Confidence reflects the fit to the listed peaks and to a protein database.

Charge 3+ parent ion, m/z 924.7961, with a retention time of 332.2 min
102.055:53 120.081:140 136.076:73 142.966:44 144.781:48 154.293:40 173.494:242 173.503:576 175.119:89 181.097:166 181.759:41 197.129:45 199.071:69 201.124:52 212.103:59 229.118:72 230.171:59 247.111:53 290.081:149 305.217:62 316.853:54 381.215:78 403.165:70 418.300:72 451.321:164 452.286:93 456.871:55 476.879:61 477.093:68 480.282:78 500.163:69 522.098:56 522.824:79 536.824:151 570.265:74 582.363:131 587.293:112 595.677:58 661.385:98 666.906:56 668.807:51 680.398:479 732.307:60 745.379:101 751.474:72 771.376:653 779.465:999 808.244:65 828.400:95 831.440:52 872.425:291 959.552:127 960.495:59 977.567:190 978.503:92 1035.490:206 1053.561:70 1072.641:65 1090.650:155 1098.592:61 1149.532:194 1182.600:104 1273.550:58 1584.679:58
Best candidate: (+304.21)-FIDVPTLC(+57.02)EMLNYTPSPSNNR
Reliability: 0.99
Monoisotopic mass: 2771.3583 Da
Mass error: +2.9 ppm
Share of listed intensity explained: 56%
Bond coverage: 11 of 20
Source protein: Mannose-6-phosphate isomerase (Mpi, Q924M7)
Order not fixed by the main ion series: I2-D3, P5-T6, C8-L11, P15-S16, P17-N20
Annotated peaks: 779.465 (b4+) | 771.376 (y7+) | 680.398 (b3+) | 872.425 (y8+) | 1035.490 (y9+) | 1149.532 (y10+) | 977.567 (b6+) | 1090.650 (b7+) | 290.081 (internal C(+57.02)E) | 120.081 (immonium F) | 959.552 (b6-H2O+) | 587.293 (y5+) | 452.286 (b1+) | 175.119 (y1+) | 570.265 (y5-NH3+) | 136.076 (immonium Y) | 229.118 (internal ID) | 751.474 (a4+) | 403.165 (internal LC(+57.02)E) | 1072.641 (b7-H2O+) | 305.217 (whole tag) | 732.307 (internal PTLC(+57.02)EM) | 102.055 (immonium E) | 201.124 (internal ID-CO) | 197.129 (internal VP)

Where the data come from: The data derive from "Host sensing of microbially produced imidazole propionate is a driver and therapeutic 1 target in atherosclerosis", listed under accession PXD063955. The sample material stems from Mus musculus. Proteolysis: trypsin. Setup: Orbitrap Fusion, HCD.